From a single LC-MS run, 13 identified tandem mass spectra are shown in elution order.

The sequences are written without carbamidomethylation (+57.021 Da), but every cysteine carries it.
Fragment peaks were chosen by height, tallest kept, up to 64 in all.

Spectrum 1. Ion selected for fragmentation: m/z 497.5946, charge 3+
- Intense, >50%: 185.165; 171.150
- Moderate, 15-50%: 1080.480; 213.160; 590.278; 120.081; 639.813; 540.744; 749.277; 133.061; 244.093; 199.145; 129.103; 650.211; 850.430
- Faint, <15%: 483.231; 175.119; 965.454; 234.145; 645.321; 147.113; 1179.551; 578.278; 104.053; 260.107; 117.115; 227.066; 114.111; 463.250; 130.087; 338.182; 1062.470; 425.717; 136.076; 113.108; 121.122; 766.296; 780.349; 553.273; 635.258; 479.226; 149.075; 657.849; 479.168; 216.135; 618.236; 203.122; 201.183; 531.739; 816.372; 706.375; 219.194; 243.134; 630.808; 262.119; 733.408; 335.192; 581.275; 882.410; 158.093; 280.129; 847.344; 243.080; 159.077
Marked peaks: y1 at 147.113 | y2 at 234.145 | y3 at 335.192 | y4 at 463.250 | y5 at 578.278 | y6 at 706.375 | y8 at 850.430 | y8^2 at 425.717 | y9 at 965.454 | y9^2 at 483.231 | y10 at 1080.480 | y10^2 at 540.744 | y11 at 1179.551 | y11^2 at 590.278 | y12^2 at 639.813 | b2 at 213.160 | y1-H2O at 129.103 | y1-NH3 at 130.087 | y2-H2O at 216.135 | y10-H2O at 1062.470 | y10-H2O^2 at 531.739 | y11-H2O^2 at 581.275 | y12-H2O^2 at 630.808 | a2 at 185.165 | VV-CO internal at 171.150 | VV internal at 199.145 | DQ internal at 244.093
Possible sequences:
  VIVVDDGSKDQTSK - 0.99
PTMs: none
Protein: Dolichyl-phosphate beta-glucosyltransferase (ALG5, Q9Y673)
Measured neutral mass: 1489.762 Da

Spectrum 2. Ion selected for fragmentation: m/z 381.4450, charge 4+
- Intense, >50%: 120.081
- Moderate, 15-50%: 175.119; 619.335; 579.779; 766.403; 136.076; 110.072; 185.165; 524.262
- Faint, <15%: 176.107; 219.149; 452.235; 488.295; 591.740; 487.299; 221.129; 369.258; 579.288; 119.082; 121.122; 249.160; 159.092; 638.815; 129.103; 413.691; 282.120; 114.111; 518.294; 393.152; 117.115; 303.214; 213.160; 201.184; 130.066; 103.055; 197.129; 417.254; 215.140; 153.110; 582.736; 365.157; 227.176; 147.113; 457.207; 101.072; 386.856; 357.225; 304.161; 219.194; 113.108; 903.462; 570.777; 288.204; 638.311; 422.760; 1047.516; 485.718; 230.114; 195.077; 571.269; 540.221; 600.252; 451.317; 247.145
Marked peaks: y1 at 175.119 | y2 at 303.214 | y3 at 417.254 | y4 at 488.295 | y5 at 619.335 | y6 at 766.403 | y7 at 903.462 | y7^2 at 452.235 | y9 at 1047.516 | y9^2 at 524.262 | y11^2 at 638.815 | b2 at 247.145 | y10-H2O^2 at 579.288 | y10-NH3^2 at 579.779 | a2 at 219.149 | TQ internal at 230.114 | GSH internal at 282.120 | immonium Q at 101.072 | immonium H at 110.072 | immonium F at 120.081
Possible sequences:
  VFTQGSHFMANKR - 0.99
PTMs: none
Protein: U5 small nuclear ribonucleoprotein 200 kDa helicase (SNRNP200, O75643)
Measured neutral mass: 1521.751 Da

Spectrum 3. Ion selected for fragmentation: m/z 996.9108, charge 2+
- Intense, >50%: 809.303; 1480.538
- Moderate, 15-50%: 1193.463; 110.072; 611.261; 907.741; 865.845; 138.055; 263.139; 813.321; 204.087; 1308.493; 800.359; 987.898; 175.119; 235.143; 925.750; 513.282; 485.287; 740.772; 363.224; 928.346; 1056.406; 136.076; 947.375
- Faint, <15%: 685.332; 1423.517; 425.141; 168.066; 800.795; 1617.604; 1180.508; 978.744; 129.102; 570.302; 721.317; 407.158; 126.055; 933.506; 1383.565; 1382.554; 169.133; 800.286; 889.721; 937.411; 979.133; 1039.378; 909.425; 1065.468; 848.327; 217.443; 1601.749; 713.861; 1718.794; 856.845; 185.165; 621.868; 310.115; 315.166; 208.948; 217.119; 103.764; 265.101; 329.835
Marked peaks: y1 at 175.119 | y4 at 611.261 | y6 at 813.321 | y7 at 928.346 | y8 at 1056.406 | y9 at 1193.463 | y10 at 1308.493 | y11 at 1423.517 | y12 at 1480.538 | y12^2 at 740.772 | y13 at 1617.604 | y13^2 at 809.303 | y14^2 at 865.845 | y15^2 at 947.375 | b2 at 263.139 | b4 at 513.282 | b5 at 570.302 | b6 at 685.332 | b7 at 800.359 | b8 at 937.411 | b9 at 1065.468 | b10 at 1180.508 | b12 at 1382.554 | y8-NH3 at 1039.378 | y13-NH3^2 at 800.795 | y14-H2O^2 at 856.845 | a2 at 235.143 | a4 at 485.287 | a8 at 909.425 | prec-H2O^2 at 987.898 | HGD internal at 310.115 | HGDD internal at 425.141 | immonium H at 110.072 | immonium Y at 136.076 | b12+i at 1383.565
Possible sequences:
  VYLHGDDHQDSDEFCR - 0.99
PTMs: only the fixed ones
Protein: FAS-associated factor 2 (FAF2, Q96CS3)
Measured neutral mass: 1991.807 Da

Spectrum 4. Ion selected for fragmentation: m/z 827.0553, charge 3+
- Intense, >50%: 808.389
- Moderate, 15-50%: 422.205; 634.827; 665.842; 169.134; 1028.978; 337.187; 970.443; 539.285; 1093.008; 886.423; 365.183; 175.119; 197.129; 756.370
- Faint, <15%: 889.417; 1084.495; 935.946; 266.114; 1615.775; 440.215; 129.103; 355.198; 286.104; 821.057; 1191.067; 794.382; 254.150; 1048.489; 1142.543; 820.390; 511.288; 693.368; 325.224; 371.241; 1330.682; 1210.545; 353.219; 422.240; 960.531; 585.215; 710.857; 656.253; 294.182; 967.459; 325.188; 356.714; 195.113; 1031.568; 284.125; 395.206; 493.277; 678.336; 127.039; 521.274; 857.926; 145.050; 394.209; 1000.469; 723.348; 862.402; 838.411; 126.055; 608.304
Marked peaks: y1 at 175.119 | y3 at 371.241 | y6^2 at 356.714 | y12^2 at 634.827 | y15^2 at 756.370 | y18^2 at 935.946 | y19^2 at 1000.469 | y20^2 at 1028.978 | y21^2 at 1093.008 | y22^2 at 1142.543 | y23^2 at 1191.067 | y23^3 at 794.382 | b2 at 195.113 | b3 at 294.182 | b4 at 422.240 | b6 at 608.304 | b8 at 838.411 | b9 at 967.459 | b12 at 1210.545 | y21-NH3^2 at 1084.495 | prec-NH3^3 at 821.057 | PVQ internal at 325.188
Possible sequences:
  PPVQGEVMEGADNQGAGEQGRPVR isolated at M+1 - 0.90
PTMs: none
Protein: Y-box-binding protein 1 (YBX1, P67809)
Measured neutral mass: 2478.144 Da (M+1 peak)

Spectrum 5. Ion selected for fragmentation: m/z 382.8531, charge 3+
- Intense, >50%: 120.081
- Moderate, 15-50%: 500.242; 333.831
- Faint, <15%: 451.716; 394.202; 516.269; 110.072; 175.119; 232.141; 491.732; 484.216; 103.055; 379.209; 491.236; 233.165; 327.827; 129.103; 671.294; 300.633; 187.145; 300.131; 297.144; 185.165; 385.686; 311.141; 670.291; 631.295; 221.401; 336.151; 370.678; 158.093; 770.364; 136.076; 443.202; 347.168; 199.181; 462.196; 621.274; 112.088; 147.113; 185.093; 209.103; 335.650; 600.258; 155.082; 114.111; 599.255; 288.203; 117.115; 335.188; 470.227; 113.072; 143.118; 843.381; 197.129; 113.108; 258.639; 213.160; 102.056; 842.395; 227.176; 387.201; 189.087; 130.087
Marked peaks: y1 at 175.119 | y2 at 232.141 | y3 at 379.209 | y4 at 516.269 | y4^2 at 258.639 | y6^2 at 394.202 | y7^2 at 451.716 | y8^2 at 500.242 | y8^3 at 333.831 | y1-NH3 at 158.093 | y6-NH3 at 770.364 | y6-NH3^2 at 385.686 | y7-NH3^2 at 443.202 | y8-H2O^2 at 491.236 | y8-NH3^2 at 491.732 | PDRD internal at 484.216 | PDRDH internal at 621.274 | immonium H at 110.072 | immonium R-NH3 at 112.088 | immonium F at 120.081
Possible sequences:
  FPDRDHFGR - 0.99
PTMs: none
Protein: Methylcrotonoyl-CoA carboxylase beta chain, mitochondrial (MCCC2, Q9HCC0)
Measured neutral mass: 1145.537 Da
Apparently also in the isolation window: FLIVAHDDGR, 3+, precursor 381.54. Ions: y3 at 347.168 | y4 at 462.196 | y5 at 599.255 | y6 at 670.291

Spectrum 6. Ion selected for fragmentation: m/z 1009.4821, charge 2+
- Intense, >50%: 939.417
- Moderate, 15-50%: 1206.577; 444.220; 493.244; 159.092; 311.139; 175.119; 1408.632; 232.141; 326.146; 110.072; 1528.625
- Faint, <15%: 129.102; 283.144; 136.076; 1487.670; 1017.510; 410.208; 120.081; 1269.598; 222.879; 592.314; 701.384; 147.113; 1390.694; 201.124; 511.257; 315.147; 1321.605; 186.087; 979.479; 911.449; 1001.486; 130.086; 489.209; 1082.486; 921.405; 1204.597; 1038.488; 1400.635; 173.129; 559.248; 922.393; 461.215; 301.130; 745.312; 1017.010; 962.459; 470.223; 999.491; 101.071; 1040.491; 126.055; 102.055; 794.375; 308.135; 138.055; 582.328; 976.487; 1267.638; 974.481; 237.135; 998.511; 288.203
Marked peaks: y1 at 175.119 | y2 at 232.141 | y4 at 444.220 | y5 at 559.248 | y7 at 745.312 | y9 at 939.417 | y10 at 1038.488 | y12 at 1206.577 | y13 at 1321.605 | y14 at 1408.632 | b2 at 311.139 | b3 at 410.208 | b4 at 511.257 | y9-H2O at 921.405 | y9-NH3 at 922.393 | b4-H2O at 493.244 | b5-H2O at 592.314 | b7-H2O at 794.375 | b9-H2O at 962.459 | a2 at 283.144 | VT-CO internal at 173.129 | VT internal at 201.124 | immonium E at 102.055 | immonium F at 120.081 | immonium Y at 136.076
Possible sequences:
  YFVTVSDPAVPPGEDPDGR - 0.99
PTMs: none
Protein: Valine--tRNA ligase (VARS1, P26640)
Measured neutral mass: 2016.950 Da

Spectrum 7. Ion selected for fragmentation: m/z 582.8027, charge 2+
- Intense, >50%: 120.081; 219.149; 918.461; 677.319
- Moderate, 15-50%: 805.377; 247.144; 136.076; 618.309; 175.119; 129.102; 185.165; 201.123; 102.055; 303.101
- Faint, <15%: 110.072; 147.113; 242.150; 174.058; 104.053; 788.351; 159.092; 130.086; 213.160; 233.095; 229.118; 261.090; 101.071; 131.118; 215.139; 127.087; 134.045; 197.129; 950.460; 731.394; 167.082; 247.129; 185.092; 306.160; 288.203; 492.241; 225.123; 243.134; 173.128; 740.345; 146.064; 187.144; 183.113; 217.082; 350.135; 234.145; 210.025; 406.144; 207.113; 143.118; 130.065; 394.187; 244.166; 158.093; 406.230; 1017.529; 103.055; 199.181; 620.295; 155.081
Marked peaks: y1 at 175.119 | y2 at 306.160 | y3 at 492.241 | y4 at 620.295 | y5 at 677.319 | y6 at 805.377 | y7 at 918.461 | y8 at 1017.529 | b2 at 247.144 | y1-NH3 at 158.093 | y6-NH3 at 788.351 | a2 at 219.149 | VL-CO internal at 185.165 | VL internal at 213.160 | LQ internal at 242.150 | immonium Q at 101.071 | immonium M at 104.053 | immonium F at 120.081 | immonium W at 159.092
Possible sequences:
  FVLQGQWMR - 0.99
PTMs: none
Protein: Cytochrome b-c1 complex subunit 1, mitochondrial (UQCRC1, P31930)
Measured neutral mass: 1163.591 Da

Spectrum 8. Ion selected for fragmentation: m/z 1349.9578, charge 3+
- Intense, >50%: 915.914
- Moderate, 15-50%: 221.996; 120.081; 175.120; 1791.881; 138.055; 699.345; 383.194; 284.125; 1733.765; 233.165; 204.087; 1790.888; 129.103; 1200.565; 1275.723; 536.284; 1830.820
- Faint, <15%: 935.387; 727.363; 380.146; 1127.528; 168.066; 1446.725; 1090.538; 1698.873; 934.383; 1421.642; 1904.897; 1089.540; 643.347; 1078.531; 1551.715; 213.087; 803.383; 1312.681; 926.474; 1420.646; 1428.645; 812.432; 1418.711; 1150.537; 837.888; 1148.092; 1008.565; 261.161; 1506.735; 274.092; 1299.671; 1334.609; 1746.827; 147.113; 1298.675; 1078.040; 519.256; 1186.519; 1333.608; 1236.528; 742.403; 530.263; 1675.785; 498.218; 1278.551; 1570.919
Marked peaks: y1 at 147.113 | y4 at 536.284 | y5 at 699.345 | y6 at 812.432 | y7 at 926.474 | y8 at 1089.540 | y10 at 1333.608 | y11 at 1420.646 | y14 at 1733.765 | y15 at 1830.820 | y15^2 at 915.914 | b2 at 261.161 | b6 at 643.347 | b12 at 1312.681 | y1-H2O at 129.103 | y4-NH3 at 519.256 | b14-NH3^2 at 727.363 | a2 at 233.165 | PDA internal at 284.125 | PDAV internal at 383.194 | PPSES internal at 498.218 | immonium F at 120.081 | y8+i at 1090.538 | y10+i at 1334.609 | y11+i at 1421.642
Possible sequences:
  LFPDAVSEKPLDGTTSTDNNNPPSESEDYNLYNQFK isolated at M+1 - 0.85
PTMs: none
Protein: Rab3 GTPase-activating protein catalytic subunit (RAB3GAP1, Q15042)
Measured neutral mass: 4046.852 Da (M+1 peak)

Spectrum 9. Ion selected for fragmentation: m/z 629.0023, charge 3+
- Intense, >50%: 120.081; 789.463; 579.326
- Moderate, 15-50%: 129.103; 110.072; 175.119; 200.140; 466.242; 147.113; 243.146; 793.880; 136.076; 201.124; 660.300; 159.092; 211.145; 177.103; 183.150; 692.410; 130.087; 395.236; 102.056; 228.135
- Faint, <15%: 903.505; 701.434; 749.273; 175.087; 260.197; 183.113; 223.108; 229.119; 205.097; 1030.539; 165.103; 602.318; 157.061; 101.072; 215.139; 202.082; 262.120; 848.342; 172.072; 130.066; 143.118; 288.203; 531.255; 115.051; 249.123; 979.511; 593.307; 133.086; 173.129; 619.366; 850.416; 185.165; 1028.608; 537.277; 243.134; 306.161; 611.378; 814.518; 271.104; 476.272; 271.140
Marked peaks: y1 at 175.119 | y3 at 466.242 | y4 at 579.326 | y5 at 692.410 | y6 at 789.463 | y6^2 at 395.236 | y7 at 903.505 | b2 at 115.051 | b3 at 172.072 | b4 at 271.140 | b8-H2O at 537.277 | a4 at 243.146 | GGL internal at 228.135 | immonium Q at 101.072 | immonium E at 102.056 | immonium Y at 136.076
Possible sequences:
  GGGVGGGLLENANPLIYQR - 0.99
PTMs: none
Protein: Cytosolic iron-sulfur assembly component 2B (CIAO2B, Q9Y3D0)
Measured neutral mass: 1883.985 Da

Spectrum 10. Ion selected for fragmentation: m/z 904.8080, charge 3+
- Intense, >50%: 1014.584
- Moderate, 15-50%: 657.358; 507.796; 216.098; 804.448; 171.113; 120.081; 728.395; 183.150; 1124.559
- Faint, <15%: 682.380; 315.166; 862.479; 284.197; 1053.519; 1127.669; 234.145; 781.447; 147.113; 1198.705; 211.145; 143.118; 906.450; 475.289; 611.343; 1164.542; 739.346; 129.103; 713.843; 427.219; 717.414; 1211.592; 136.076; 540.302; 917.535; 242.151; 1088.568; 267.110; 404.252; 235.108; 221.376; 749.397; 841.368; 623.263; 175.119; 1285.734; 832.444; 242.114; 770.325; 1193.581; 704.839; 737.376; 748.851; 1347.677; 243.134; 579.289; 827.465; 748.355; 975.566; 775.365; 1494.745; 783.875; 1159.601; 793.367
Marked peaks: y1 at 147.113 | y2 at 234.145 | y4 at 404.252 | y5 at 475.289 | y7 at 717.414 | y8 at 804.448 | y9 at 917.535 | y10 at 1014.584 | y10^2 at 507.796 | y11 at 1127.669 | y12 at 1198.705 | y13 at 1285.734 | b2 at 171.113 | b3 at 284.197 | b7 at 793.367 | b8 at 906.450 | b9 at 1053.519 | b10 at 1124.559 | b11 at 1211.592 | b13^2 at 713.843 | y1-H2O at 129.103 | b11-H2O at 1193.581 | b13-H2O^2 at 704.839 | b14-H2O^2 at 748.355 | b14-NH3^2 at 748.851 | b15-H2O^2 at 783.875 | a2 at 143.118 | IP-CO internal at 183.150 | IP internal at 211.145 | NT internal at 216.098 | AAV internal at 242.151 | EI internal at 243.134 | PISE internal at 427.219 | PISEI internal at 540.302 | PISEIA internal at 611.343 | PDHCI internal at 623.263 | PDHCIF internal at 770.325 | immonium F at 120.081
Possible sequences:
  AVIPDHCIFASNTSALPISEIAAVSK isolated at M+1 - 0.90
PTMs: only the fixed ones
Protein: Trifunctional enzyme subunit alpha, mitochondrial (HADHA, P40939)
Measured neutral mass: 2711.402 Da (M+1 peak)

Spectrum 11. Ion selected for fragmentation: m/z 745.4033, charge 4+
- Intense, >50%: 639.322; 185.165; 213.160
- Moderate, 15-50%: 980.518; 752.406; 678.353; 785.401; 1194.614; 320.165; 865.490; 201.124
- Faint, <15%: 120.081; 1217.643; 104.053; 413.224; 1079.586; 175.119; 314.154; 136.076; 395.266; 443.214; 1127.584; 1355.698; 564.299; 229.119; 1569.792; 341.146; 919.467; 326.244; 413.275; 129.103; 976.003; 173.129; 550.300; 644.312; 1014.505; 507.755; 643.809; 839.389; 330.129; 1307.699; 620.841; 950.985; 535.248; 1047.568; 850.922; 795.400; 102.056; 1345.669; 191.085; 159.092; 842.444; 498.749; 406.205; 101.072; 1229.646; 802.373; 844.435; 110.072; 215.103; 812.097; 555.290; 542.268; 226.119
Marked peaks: y1 at 175.119 | y3 at 413.224 | y4 at 542.268 | y5 at 639.322 | y5^2 at 320.165 | y6 at 752.406 | y7 at 865.490 | y8 at 980.518 | y9 at 1079.586 | y10 at 1194.614 | y11 at 1307.699 | y18^2 at 1047.568 | y21^2 at 1217.643 | y21^3 at 812.097 | b2 at 213.160 | b3 at 326.244 | b4 at 413.275 | b4-H2O at 395.266 | b9-NH3 at 1014.505 | a2 at 185.165 | IS-CO internal at 173.129 | IS internal at 201.124 | DV internal at 215.103 | PQ internal at 226.119 | ID internal at 229.119 | DVD internal at 330.129 | PQD internal at 341.146 | IDVD internal at 443.214 | PQDFR internal at 644.312 | immonium Q at 101.072 | immonium E at 102.056 | immonium M at 104.053 | immonium H at 110.072 | immonium F at 120.081
Possible sequences:
  IVISMPQDFRPVSSIIDVDILPETHR isolated at M+1 - 0.90
PTMs: none
Protein: Partitioning defective 6 homolog beta (PARD6B, Q9BYG5)
Measured neutral mass: 2977.584 Da (M+1 peak)

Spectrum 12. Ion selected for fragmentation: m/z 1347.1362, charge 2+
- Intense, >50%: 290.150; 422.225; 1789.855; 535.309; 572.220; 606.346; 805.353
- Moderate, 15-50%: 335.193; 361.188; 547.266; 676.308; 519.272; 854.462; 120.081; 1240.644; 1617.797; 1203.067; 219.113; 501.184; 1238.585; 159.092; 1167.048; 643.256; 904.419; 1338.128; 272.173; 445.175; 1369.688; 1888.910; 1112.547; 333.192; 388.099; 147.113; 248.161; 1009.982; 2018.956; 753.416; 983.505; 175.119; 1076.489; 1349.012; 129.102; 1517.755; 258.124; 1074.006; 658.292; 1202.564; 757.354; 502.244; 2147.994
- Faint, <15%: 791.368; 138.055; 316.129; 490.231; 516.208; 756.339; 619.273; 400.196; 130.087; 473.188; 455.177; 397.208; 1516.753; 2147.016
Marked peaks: y1 at 147.113 | y2 at 248.161 | y3 at 335.193 | y4 at 422.225 | y5 at 535.309 | y6 at 606.346 | y7 at 753.416 | y8 at 854.462 | y9 at 983.505 | y10 at 1112.547 | y11 at 1240.644 | y12 at 1369.688 | y13 at 1516.753 | y14 at 1617.797 | y16 at 1789.855 | y17 at 1888.910 | y19 at 2147.016 | y19^2 at 1074.006 | y20^2 at 1167.048 | y21^2 at 1202.564 | b2 at 219.113 | b3 at 290.150 | b4 at 361.188 | b5 at 547.266 | b6 at 676.308 | b7 at 805.353 | b8 at 904.419 | b14^2 at 791.368 | y1-H2O at 129.102 | y1-NH3 at 130.087 | a4 at 333.192 | a5 at 519.272 | prec-H2O^2 at 1338.128 | AW internal at 258.124 | WE internal at 316.129 | AAAW internal at 400.196 | WEE internal at 445.175 | AWEE internal at 516.208 | immonium F at 120.081 | immonium W at 159.092 | y21^2+i at 1203.067
Possible sequences:
  FAAAWEEVGDTFEKEETFALSSTK - 0.99
PTMs: none
Protein: Coatomer subunit gamma-2 (COPG2, Q9UBF2)
Measured neutral mass: 2692.258 Da

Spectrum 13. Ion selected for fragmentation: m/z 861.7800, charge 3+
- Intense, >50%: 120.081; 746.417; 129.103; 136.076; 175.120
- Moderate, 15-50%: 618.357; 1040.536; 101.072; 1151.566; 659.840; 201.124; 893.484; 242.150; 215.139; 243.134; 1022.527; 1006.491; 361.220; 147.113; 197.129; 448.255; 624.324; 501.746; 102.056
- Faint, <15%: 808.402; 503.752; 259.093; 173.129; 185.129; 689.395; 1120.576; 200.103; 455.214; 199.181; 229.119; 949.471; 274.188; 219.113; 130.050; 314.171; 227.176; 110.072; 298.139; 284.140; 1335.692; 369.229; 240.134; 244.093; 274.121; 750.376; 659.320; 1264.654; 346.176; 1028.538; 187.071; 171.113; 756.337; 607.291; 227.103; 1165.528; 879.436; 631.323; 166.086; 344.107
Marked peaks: y1 at 175.120 | y2 at 274.188 | y3 at 361.220 | y4 at 448.255 | y6 at 618.357 | y7 at 689.395 | y8 at 746.417 | y9 at 893.484 | y10 at 1022.527 | y11 at 1151.566 | y12 at 1264.654 | y13 at 1335.692 | b7 at 750.376 | b9 at 949.471 | b10 at 1006.491 | b10^2 at 503.752 | b12^2 at 624.324 | b13^2 at 659.840 | a3 at 284.140 | GL internal at 171.113 | LS-CO internal at 173.129 | AL internal at 185.129 | QA internal at 200.103 | LS internal at 201.124 | LE-CO internal at 215.139 | PE internal at 227.103 | EV internal at 229.119 | IQ internal at 242.150 | LE internal at 243.134 | EE internal at 259.093 | ALE internal at 314.171 | immonium Q at 101.072 | immonium E at 102.056 | immonium H at 110.072 | immonium F at 120.081
Possible sequences:
  SSHPEVIQAGLQALEEFGAGLSSVR isolated at M+1 - 0.90
PTMs: none
Protein: 2-amino-3-ketobutyrate coenzyme A ligase, mitochondrial (GCAT, O75600)
Measured neutral mass: 2582.318 Da (M+1 peak)

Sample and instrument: Taxonomy: Homo sapiens. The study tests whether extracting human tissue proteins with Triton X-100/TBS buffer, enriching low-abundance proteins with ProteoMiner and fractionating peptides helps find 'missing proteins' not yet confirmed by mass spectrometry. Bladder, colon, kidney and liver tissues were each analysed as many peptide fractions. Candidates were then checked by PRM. Fragmentation type: HCD.